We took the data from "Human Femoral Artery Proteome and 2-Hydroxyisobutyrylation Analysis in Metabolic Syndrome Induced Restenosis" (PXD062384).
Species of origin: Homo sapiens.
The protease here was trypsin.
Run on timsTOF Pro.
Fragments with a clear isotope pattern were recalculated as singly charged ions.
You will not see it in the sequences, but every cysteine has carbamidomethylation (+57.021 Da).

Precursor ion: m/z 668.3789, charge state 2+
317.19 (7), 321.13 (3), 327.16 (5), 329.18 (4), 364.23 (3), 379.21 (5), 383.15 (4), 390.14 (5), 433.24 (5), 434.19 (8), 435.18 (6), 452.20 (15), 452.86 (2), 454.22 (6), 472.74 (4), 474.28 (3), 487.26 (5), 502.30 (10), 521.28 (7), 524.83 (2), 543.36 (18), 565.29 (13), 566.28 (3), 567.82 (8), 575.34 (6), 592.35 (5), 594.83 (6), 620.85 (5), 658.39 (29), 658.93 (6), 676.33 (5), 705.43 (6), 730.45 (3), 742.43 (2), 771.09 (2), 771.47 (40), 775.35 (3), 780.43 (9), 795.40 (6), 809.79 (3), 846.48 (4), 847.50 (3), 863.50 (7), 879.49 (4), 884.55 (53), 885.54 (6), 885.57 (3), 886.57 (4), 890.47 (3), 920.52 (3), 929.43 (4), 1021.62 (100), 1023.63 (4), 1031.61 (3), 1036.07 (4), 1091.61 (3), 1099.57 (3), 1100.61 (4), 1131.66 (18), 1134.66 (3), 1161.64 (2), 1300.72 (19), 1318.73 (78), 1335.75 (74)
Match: WQHLLDLIAAR
Confidence: 99%
Other candidates: none in contention
PTMs: none | Chemical formula: C62H98N18O15 | Theoretical neutral mass: 1334.7459 Da | Precursor mass error: -2.0 ppm | Backbone bonds with an ion: 8 of 10 | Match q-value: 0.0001 | Protein match: Nesprin-1 (SYNE1, Q8NF91) | Location: 7866-7876 | Organism: Homo sapiens | Order not fixed by the main ion series: none
Assignments:
1021.62: y9
1335.75: prec
884.55: y8
771.47: y7
658.39: y6
543.36: y5
1131.66: y10-18
452.20: b3
565.29: b4
502.30: y9-18^2
434.19: b3-18
317.19: y3
435.18: b3-17
575.34: y10^2
379.21: QHL internal
364.23: HLL internal
1161.64: b10